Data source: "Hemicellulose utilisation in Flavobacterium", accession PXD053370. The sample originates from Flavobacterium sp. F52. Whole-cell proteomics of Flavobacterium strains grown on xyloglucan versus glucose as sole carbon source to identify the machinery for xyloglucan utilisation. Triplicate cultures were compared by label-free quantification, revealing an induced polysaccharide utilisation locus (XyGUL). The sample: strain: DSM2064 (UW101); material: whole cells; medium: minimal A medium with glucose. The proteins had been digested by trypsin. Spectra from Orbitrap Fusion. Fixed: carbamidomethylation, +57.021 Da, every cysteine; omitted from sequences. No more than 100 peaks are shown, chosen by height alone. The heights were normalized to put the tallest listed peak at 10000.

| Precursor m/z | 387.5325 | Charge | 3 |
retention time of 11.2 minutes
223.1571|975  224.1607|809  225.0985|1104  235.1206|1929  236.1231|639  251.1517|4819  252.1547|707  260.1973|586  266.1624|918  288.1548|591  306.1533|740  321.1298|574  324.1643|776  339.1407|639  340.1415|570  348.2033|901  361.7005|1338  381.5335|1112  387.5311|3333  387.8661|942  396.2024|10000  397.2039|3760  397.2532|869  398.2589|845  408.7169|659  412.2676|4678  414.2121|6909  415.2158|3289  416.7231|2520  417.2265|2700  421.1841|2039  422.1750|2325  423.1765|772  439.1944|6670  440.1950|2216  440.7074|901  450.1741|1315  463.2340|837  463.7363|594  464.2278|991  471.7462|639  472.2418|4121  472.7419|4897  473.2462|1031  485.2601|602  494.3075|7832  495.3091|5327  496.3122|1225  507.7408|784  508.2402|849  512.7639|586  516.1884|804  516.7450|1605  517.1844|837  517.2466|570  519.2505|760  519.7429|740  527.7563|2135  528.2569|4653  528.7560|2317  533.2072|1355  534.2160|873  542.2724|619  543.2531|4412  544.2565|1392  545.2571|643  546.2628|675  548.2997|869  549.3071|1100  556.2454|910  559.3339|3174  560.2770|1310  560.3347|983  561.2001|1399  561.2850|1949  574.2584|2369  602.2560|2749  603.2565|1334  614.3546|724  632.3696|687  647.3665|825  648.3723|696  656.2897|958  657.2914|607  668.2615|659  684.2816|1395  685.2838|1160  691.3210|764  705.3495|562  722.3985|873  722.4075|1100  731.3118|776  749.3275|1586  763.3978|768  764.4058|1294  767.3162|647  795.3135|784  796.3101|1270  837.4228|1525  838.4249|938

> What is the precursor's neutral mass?
By the relation M = (m/z − 1.00728) × 3, M is 1159.576 Da.

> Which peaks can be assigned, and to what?
439.19	b4
412.27	y3
387.53	precursor³⁺
559.33	y4
602.26	b5
574.26	a5
440.20	b4 isotope
421.18	b4-H2O
749.33	b6
837.42	y6
361.70	y5²⁺
603.26	b5 isotope
381.53	precursor-H2O³⁺
225.10	b2
560.33	y4 isotope
387.87	precursor³⁺ isotope
838.42	y6 isotope
722.40	y5
508.24	b8²⁺ isotope
507.74	b8²⁺
324.16	b3
731.31	b6-H2O
306.15	b3-H2O

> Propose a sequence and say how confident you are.
1. HSVDYFHKK, 0.99

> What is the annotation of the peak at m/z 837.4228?
It is y6 at m/z 837.4228: the last 6 residues (DYFHKK), charge 1+.

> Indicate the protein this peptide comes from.
succinate dehydrogenase (NU08_1659, A0A444W0D3, Flavobacterium anhuiense), residues 525 to 533; it is shared, with other genes numbering 1.

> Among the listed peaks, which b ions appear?
b2, b3, b4, b5, b6 and b8.